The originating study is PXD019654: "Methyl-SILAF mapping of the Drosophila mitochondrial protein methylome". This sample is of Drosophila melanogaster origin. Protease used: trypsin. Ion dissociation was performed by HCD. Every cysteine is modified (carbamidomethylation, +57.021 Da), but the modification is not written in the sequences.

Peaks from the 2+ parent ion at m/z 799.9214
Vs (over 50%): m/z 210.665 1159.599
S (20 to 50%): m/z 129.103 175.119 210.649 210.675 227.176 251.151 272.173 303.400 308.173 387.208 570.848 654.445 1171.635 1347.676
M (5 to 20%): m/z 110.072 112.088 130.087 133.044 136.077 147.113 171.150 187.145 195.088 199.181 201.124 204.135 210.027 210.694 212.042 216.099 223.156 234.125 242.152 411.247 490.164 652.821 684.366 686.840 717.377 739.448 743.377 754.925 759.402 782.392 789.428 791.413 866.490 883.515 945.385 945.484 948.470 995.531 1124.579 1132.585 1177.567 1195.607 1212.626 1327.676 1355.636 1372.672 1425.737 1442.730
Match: ILCAEENDIIRPR 99%
Molecular formula: C67H115N21O22S | Theoretical neutral mass: 1597.8246 Da | Precursor error: +2.3 ppm | Cleavages seen: 7 of 12 | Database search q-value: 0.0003 | Protein: LD23856p (FBgn 33734, Q7K4T8) | Location: 293-305 | Species: Drosophila melanogaster | Precursor neutral mass: 1597.828 Da
Fragment assignments:
  112.088 immonium R-NH3
  133.044 immonium C(cam)
  175.119 y1
  199.181 a2
  227.176 b2
  272.173 y2
  387.208 b3
  411.247 y3-NH3
  490.164 CAEE internal
  654.445 y5
  686.840 y11^2+
  743.377 y12^2+
  791.413 parent-NH3^2+
  866.490 y7-NH3
  883.515 y7
  995.531 y8-NH3
  1124.579 y9-NH3
  1195.607 y10-NH3
  1212.626 y10
  1327.676 b11
  1355.636 y11-NH3
  1372.672 y11